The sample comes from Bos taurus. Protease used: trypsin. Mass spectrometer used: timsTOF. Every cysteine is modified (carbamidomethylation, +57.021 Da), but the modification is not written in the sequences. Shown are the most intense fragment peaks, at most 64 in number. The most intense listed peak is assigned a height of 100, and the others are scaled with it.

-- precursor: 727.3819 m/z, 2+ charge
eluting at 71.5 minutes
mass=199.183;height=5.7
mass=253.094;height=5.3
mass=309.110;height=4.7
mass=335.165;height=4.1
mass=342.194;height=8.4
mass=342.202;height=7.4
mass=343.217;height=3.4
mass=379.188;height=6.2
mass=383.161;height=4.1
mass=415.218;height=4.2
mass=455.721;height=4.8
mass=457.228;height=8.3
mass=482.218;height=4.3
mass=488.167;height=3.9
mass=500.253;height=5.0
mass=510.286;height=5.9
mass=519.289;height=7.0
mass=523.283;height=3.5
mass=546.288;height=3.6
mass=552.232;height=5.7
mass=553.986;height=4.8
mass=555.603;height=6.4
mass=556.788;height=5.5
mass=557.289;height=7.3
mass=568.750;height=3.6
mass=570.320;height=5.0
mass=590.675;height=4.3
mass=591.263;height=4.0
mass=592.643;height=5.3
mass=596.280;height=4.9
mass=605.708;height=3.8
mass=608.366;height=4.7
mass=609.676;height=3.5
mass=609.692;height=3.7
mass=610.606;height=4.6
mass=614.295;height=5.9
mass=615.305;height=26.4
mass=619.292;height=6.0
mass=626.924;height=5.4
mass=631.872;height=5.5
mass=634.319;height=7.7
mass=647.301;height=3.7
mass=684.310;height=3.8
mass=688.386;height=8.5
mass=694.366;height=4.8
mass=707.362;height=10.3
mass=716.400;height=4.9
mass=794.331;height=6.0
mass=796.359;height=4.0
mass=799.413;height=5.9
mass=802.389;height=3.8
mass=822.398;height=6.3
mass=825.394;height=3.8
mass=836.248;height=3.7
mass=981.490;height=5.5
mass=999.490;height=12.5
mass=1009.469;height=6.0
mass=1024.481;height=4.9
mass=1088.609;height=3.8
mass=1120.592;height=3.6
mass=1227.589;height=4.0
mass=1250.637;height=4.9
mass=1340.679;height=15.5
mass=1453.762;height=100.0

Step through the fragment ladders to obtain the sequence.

The precursor at m/z 727.3819 with charge 2+ has a neutral mass of 1452.749 Da.

Reading the y ions from the C-terminus, with water plus a proton (19.018) as the start:
y ion 519.289: +500.271 = an unassigned stretch
y ion 634.319: +115.030 = D
y ion 999.490: +365.171 = an unassigned stretch
y ion 1227.589: +228.099 = a gap that fits D + L/I, or E + V, or M + P, or N + N (order open)
y ion 1340.679: +113.090 = L/I
Remaining mass between the last y ion and MH+: 113.08 = L/I

b ladder, starting at 1.007 for a proton, read from the N-terminus:
b ion 342.202: +341.195 = an unassigned stretch
b ion 570.320: +228.118 = a gap that fits D + L/I, or E + V (order open)
b ion 707.362: +137.042 = H
b ion 1250.637: +543.275 = an unassigned stretch
Step from the last b ion to MH+ less water: 185.11 = a gap that fits G + K (order open)

The complement of y 1227.589 lies 115.03 from b 342.202: D
The complement of y 999.490 lies 113.07 from b 342.202: L/I
The complement of y 999.490 lies 115.05 from b 570.320: D
The complement of y 634.319 lies 113.08 from b 707.362: L/I
The complement of y 519.289 lies 315.16 from b 1250.637: an unassigned stretch

Putting the steps together: LLDLDHLD[315.16 Da][185.11 Da]. This is not a full sequence. L stands for leucine or isoleucine, which have the same mass.

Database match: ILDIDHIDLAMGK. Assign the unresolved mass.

Gap 315.16 -> LAM (315.162)
Gap 185.11 -> GK (185.116)
The whole peptide comes to 1452.765 Da, against 1452.749 measured.

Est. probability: 99%
Matched peaks:
199.183  a2
342.202  b3
457.228  int. LDID
500.253  y9²⁺
519.289  y5
556.788  y10²⁺
557.289  y10²⁺+i
570.320  b5
614.295  y11²⁺
634.319  y6
707.362  b6
981.490  y9-H2O
999.490  y9
1227.589  y11
1250.637  b11
1340.679  y12
1453.762  parent